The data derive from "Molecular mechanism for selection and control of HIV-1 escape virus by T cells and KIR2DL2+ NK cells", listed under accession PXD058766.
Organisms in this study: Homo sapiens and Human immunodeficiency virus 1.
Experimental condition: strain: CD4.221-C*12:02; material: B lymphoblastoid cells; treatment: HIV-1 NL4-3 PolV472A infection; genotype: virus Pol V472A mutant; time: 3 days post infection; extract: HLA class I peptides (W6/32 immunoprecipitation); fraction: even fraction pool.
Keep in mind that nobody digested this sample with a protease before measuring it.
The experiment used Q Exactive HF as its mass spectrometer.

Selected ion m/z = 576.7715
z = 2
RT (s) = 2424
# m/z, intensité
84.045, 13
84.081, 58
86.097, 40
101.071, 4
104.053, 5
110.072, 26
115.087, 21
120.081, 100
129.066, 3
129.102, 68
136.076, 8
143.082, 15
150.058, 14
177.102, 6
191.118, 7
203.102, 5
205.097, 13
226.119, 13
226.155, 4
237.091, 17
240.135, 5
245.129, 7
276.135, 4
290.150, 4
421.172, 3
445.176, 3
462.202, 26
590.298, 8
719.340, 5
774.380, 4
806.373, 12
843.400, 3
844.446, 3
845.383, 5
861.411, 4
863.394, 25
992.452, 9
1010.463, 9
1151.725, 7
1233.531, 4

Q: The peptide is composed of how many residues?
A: 11 residues.

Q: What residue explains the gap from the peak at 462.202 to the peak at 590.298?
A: The separation is 128.096, consistent with lysine (K) at residue mass 128.095.

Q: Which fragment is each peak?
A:
mz,ion
150.058,y1 +M
237.091,y2 +S
462.202,y4 +PQ
590.298,y5 +K
719.340,y6 +E
806.373,y7 +S
863.394,y8 +G
1010.463,y9 +F
143.082,b2 +AA
290.150,b3 +F
445.176,y4-NH3
845.383,y8-H2O
992.452,y9-H2O
115.087,a2
177.102,internal FG-CO
205.097,internal FG
226.119,internal PQ
226.155,internal KP
276.135,internal AFG
421.172,internal FGSE
84.045,immonium E-H2O
84.081,immonium K-NH3
101.071,immonium Q
104.053,immonium M
120.081,immonium F

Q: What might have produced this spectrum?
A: AAFGSEKPQSM 99%

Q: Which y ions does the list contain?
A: y1, y2, y4, y5, y6, y7, y8 and y9.

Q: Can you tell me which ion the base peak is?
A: The peak at m/z 120.081 is assigned to immonium F, which represents the immonium ion of phenylalanine.

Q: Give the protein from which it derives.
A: PALM2-AKAP2 fusion protein (PALM2AKAP2, Q9Y2D5, Homo sapiens), residues 844 to 854.